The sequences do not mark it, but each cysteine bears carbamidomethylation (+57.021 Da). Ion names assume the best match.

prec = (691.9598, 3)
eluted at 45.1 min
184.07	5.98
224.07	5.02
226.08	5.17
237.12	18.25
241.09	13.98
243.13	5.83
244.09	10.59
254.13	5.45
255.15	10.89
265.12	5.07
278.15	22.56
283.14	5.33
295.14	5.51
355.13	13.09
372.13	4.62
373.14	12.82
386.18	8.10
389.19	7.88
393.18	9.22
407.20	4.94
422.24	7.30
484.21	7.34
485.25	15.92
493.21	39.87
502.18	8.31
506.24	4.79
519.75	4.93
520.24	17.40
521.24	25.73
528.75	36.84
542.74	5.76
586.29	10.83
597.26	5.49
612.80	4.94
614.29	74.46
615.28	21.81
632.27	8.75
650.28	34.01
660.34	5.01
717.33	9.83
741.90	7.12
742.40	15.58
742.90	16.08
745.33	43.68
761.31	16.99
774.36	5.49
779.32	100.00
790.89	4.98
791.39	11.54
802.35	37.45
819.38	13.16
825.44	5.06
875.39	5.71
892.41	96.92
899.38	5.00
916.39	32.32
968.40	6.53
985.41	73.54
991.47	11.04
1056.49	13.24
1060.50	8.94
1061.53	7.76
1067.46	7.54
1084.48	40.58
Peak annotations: 278.15 (y2 +MK) | 407.20 (y3 +E) | 521.24 (y4 +N) | 650.28 (y5 +E) | 779.32 (y6 +E) | 892.41 (y7 +I) | 991.47 (y8 +V) | 386.18 (b3 +NRD) | 485.25 (b4 +V) | 614.29 (b5 +E) | 745.33 (b6 +M) | 802.35 (b7 +G) | 916.39 (b8 +N) | 389.19 (y3-H2O) | 632.27 (y5-H2O) | 761.31 (y6-H2O) | 1060.50 (y9-H3PO4) | 254.13 (b2-NH3) | 597.26 (b5-NH3) | 899.38 (b8-NH3) | 985.41 (b9-H3PO4) | 493.21 (b9-H3PO4 2+) | 1084.48 (b10-H3PO4) | 542.74 (b10-H3PO4 2+) | 586.29 (a5) | 717.33 (a6) | 774.36 (a7) | 226.08 (int. EN-H2O) | 243.13 (int. IE) | 244.09 (int. EN) | 355.13 (int. EEN-H2O) | 373.14 (int. EEN) | 502.18 (int. EENE)
Best candidate: NRDVEMGNS[Phospho]VIEENEMK 99%
Share of listed intensity explained: 72%
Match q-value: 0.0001
Protein match: Excitatory amino acid transporter 1 (Slc1a3, P56564)
Protein positions: 504-520
Protein's organism: Mus musculus
Precursor neutral mass: 2072.858 Da
Residues whose order the peaks leave open: N1-D3, M16-K17

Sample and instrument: Species: Mus musculus. Recorded for this sample: strain: C57; material: sensorimotor cortex homogenate; treatment: alpha-synuclein preformed fibrils; time: 3 months post-injection; extract: phosphopeptide enrichment (PolyMAC). Protein cleavage by trypsin. Note that the data were acquired on Orbitrap Fusion Lumos with HCD fragmentation.